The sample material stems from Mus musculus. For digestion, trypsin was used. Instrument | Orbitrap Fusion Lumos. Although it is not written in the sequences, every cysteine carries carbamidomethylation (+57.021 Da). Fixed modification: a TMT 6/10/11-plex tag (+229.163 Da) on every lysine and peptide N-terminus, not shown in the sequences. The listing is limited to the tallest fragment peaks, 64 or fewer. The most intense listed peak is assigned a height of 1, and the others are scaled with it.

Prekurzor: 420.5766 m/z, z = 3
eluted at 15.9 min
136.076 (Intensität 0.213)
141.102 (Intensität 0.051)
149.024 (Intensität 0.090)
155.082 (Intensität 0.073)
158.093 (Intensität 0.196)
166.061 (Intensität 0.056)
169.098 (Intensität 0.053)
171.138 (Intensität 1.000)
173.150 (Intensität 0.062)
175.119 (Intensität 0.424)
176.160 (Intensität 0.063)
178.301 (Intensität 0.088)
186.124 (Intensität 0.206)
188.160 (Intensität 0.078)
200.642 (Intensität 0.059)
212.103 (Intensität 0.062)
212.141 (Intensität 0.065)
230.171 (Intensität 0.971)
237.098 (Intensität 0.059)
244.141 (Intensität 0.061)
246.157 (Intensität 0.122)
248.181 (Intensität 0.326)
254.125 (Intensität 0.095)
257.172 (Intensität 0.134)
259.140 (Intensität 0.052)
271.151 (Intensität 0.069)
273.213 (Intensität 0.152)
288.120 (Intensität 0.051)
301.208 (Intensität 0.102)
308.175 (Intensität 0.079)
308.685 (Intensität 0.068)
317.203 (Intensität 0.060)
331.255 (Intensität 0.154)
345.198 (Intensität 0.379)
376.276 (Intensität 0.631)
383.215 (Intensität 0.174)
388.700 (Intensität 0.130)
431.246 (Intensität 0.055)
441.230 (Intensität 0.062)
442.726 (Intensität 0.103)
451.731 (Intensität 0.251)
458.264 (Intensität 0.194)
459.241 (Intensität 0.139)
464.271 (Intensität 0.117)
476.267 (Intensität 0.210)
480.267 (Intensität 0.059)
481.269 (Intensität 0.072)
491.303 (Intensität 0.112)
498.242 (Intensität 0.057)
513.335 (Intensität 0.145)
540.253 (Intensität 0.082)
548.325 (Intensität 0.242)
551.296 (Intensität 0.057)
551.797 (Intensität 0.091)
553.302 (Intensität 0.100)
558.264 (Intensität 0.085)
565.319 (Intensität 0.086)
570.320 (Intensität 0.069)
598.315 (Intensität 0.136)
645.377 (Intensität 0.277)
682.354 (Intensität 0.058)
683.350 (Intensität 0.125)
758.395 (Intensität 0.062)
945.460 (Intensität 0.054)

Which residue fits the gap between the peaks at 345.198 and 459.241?
Delta = 114.043; match: asparagine (N) (residue mass 114.043).

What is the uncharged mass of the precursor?
Evaluating 3 × (m/z − 1.00728) gives 1258.708 Da.

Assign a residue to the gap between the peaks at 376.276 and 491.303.
The gap comes to 115.027. The residue that fits is aspartate (D), residue mass 115.027.

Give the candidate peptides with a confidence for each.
{"DNRPGDK": "almost certain"}

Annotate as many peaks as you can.
* 230.17 = intact tag
* 376.28 = y1
* 345.20 = b1
* 645.38 = y4
* 548.33 = y3
* 458.26 = y6^2
* 459.24 = b2
* 598.32 = b3-NH3
* 246.16 = y2^2
* 491.30 = y2
* 442.73 = b6^2
* 308.18 = b3^2
* 441.23 = b2-H2O
* 317.20 = a1
* 431.25 = a2

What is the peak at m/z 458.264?
At m/z 458.264: y6^2, corresponding to the last 6 residues (NRPGDK), charge 2+.

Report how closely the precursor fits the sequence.
Theoretical m/z 420.5751; mass error +3.5 ppm.

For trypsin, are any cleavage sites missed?
Missed sites: 0.